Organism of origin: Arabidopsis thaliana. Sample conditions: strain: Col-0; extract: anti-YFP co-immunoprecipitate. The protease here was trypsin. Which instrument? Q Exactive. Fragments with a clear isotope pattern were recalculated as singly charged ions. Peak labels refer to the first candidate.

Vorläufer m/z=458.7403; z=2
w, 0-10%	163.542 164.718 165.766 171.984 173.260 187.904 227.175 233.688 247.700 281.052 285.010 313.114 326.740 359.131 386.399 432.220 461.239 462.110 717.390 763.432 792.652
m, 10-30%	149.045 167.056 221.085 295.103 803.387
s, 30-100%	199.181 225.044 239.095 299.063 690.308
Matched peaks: a(2) (199.181) | b(2) (227.175) | y(3) (432.220) | y(5) (690.308) | y(6) (803.387)
Leading candidate: IIEEQER (favoured, 70%)